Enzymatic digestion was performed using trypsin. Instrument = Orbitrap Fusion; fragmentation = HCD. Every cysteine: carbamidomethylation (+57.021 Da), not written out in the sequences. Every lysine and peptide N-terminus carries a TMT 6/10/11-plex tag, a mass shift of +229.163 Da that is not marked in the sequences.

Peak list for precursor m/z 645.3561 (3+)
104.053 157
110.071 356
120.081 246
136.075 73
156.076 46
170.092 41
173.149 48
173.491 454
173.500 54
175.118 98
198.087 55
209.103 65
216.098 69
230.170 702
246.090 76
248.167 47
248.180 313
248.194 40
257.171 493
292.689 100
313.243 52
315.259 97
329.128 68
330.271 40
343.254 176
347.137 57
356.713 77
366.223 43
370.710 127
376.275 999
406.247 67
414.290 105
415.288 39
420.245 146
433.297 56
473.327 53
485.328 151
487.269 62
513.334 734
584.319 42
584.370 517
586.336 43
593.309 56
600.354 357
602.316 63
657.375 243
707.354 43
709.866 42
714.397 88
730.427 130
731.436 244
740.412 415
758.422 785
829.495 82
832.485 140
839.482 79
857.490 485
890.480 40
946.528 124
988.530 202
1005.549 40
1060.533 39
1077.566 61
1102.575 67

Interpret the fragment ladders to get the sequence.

Charge 3+ and m/z 645.3561 put the neutral mass of the precursor at 1933.046 Da.

The y-ion series, read from the C-terminus, with a start of 19.018 (water plus a proton):
y1 376.275: +357.257 = K(+229.16)
y2 513.334: +137.059 = H
y3 584.370: +71.036 = A
y4 731.436: +147.066 = F
y5 832.485: +101.049 = T
y6 946.528: +114.043 = N
y7 1077.566: +131.038 = M
From the final y ion to the whole peptide (MH+): 856.49 = a stretch that the mass alone does not identify

b series | from N-terminus | start H+ (1.007):
b1 343.254: +342.247 = L/I with the terminal +229.16
b2 414.290: +71.036 = A
b3 485.328: +71.038 = A
b4 600.354: +115.026 = D
b5 657.375: +57.021 = G
b6 758.422: +101.047 = T
b7 857.490: +99.068 = V
b8 988.530: +131.040 = M
b9 1102.575: +114.045 = N

Match = LAADGTVMNTFAHK, mass (calc.) = 1933.050 Da. The masses do not tell L from I, so that choice is not read from the ladders.

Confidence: 99%
What each peak is: 376.28 is y1; 513.33 is y2; 257.17 is y2^2; 584.37 is y3; 292.69 is y3^2; 731.44 is y4; 366.22 is y4^2; 832.49 is y5; 946.53 is y6; 1077.57 is y7; 343.25 is b1; 414.29 is b2; 485.33 is b3; 600.35 is b4; 657.38 is b5; 758.42 is b6; 857.49 is b7; 988.53 is b8; 1102.58 is b9; 1060.53 is y7-NH3; 740.41 is b6-H2O; 839.48 is b7-H2O; 315.26 is a1; 730.43 is a6; 829.50 is a7; 198.09 is int NT-H2O; 209.10 is int AH; 216.10 is int NT; 246.09 is int MN; 329.13 is int MNT-H2O; 347.14 is int MNT; 104.05 is Imm-M; 110.07 is Imm-H; 120.08 is Imm-F; 230.17 is whole tag